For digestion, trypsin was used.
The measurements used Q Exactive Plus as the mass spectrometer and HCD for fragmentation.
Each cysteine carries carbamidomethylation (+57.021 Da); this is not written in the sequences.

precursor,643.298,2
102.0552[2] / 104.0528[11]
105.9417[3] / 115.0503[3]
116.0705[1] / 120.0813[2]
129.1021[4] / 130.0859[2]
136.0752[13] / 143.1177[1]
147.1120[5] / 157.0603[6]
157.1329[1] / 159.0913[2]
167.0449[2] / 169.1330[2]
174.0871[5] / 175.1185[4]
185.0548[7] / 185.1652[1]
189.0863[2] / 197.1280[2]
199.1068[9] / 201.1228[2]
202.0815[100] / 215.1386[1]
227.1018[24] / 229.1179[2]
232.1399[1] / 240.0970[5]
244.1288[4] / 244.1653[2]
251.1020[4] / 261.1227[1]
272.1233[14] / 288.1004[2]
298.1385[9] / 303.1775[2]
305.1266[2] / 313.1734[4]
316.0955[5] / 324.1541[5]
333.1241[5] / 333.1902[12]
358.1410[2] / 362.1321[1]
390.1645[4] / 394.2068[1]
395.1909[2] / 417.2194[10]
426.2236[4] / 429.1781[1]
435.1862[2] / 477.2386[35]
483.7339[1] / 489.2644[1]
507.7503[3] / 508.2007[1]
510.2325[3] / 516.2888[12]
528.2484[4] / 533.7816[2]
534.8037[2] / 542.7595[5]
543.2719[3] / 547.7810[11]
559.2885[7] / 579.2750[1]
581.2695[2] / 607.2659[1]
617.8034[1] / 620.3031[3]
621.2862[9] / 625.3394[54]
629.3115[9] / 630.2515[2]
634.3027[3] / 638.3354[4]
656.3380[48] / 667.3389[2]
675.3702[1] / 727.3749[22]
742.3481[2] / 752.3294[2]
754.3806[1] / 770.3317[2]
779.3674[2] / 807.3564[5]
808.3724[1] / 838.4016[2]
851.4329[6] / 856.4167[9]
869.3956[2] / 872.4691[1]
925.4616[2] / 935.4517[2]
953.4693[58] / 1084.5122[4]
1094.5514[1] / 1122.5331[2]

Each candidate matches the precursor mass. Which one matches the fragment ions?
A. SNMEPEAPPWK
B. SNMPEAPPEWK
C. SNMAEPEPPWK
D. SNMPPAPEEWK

(B)
b and y ions matched in the spectrum: 9 for A, 13 for B, 10 for C and 9 for D.

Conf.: secure, 99%
Assignments: 147.1120: y1; 333.1902: y2; 559.2885: y4; 656.3380: y5; 727.3749: y6; 856.4167: y7; 953.4693: y8; 477.2386: y8^2; 1084.5122: y9; 542.7595: y9^2; 202.0815: b2; 333.1241: b3; 630.2515: b6; 129.1021: y1-18; 130.0859: y1-17; 638.3354: y5-18; 838.4016: y7-18; 935.4517: y8-18; 185.0548: b2-17; 316.0955: b3-17; 174.0871: a2; 305.1266: a3; 199.1068: int. PE-28; 227.1018: int. PE; 298.1385: int. PEA; 324.1541: int. PPE; 358.1410: int. MPE; 395.1909: int. PEAP; 429.1781: int. MPEA; 510.2325: int. PPEW; 621.2862: int. PEAPPE; 102.0552: immonium E; 104.0528: immonium M; 159.0913: immonium W